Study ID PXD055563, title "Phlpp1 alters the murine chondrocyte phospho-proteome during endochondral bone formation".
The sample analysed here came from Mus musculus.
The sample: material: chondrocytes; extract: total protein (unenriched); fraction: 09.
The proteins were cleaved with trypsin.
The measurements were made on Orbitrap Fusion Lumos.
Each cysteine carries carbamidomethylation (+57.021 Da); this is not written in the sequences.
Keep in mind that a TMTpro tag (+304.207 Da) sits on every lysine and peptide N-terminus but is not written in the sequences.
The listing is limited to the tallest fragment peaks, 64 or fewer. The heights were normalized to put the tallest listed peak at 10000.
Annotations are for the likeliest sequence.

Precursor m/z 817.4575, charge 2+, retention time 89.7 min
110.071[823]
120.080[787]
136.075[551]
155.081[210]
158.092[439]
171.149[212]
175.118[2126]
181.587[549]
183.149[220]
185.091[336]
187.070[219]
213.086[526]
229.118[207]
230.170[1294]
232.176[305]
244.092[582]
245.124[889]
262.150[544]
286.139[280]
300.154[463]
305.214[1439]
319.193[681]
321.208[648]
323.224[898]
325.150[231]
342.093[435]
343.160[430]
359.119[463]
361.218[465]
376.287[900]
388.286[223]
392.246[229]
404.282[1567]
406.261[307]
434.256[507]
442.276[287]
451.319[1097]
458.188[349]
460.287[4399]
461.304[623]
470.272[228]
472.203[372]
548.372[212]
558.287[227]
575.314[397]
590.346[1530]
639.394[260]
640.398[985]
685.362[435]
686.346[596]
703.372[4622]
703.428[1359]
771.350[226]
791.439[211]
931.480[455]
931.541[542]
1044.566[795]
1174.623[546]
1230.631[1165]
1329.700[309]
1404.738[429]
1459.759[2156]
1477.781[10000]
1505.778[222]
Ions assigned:
- y1-NH3, 158.092
- y1, 175.118
- int. GE, 187.070
- int. LD, 229.118
- int. DQ, 244.092
- y2-NH3, 245.124
- y2, 262.150
- int. GEL, 300.154
- intact tag, 305.214
- int. QDV, 343.160
- int. DQD, 359.119
- y3, 361.218
- a1, 376.287
- b1, 404.282
- y4-H2O, 442.276
- int. DQDV, 458.188
- y4, 460.287
- b2, 461.304
- int. LDQD, 472.203
- y5-NH3, 558.287
- y5, 575.314
- b3, 590.346
- y6-H2O, 685.362
- y6-NH3, 686.346
- y6, 703.372
- b4, 703.428
- y8, 931.480
- b6, 931.541
- y9, 1044.566
- b8, 1174.623
- y11, 1230.631
Matches:
1. VGELLDQDVVSR | secure, 99%
PTMs: only the fixed ones
Molecular formula: C64[13C]7H121N17[15N]2O24
Calculated mass: 1632.9007 Da
Error: -0.2 ppm
From protein: ADP-ribosylhydrolase ARH3 (Adprs, Q8CG72)
Observed mass: 1632.900 Da
Residues whose order the peaks leave open: L5-D6